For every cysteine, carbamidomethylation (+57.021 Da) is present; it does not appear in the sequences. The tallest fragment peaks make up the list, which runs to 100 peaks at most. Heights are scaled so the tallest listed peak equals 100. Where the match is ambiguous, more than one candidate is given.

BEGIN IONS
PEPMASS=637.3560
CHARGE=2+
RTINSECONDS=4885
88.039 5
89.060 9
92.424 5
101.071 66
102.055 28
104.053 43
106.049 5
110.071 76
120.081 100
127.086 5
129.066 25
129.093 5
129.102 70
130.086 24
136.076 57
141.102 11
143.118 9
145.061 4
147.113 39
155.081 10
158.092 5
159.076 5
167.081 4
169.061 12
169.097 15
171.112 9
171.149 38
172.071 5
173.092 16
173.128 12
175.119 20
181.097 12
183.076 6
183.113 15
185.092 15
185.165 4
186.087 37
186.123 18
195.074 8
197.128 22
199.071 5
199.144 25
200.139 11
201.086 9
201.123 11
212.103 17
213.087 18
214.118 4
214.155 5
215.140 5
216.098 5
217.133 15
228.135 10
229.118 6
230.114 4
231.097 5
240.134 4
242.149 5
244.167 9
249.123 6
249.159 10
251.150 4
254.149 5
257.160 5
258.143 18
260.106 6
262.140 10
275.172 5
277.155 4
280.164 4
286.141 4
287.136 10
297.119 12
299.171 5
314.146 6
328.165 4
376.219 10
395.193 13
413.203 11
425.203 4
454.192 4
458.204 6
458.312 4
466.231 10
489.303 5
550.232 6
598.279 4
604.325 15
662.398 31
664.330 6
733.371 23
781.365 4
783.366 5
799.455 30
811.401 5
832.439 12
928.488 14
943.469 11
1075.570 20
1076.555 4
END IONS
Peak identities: 102.055 -> imm. E, 110.071 -> imm. H, 120.081 -> imm. F, 158.092 -> y1-NH3, 171.149 -> a2, 175.119 -> y1, 199.144 -> b2, 458.312 -> y4, 662.398 -> y6, 799.455 -> y7, 928.488 -> y8, 1075.570 -> y9
Likeliest peptide: VVFEHGFGLIR 0.99
PTMs: none; Formula: C61H92N16O14; Calculated mass: 1272.6979 Da; Mass error: -0.3 ppm; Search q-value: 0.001; Observed mass: 1272.697 Da; Residues the ladder does not order: G6-F7, G8-I10

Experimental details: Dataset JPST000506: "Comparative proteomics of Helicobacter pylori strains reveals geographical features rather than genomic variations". Recorded for this sample: organism: Helicobacter pylori. For digestion, trypsin was used.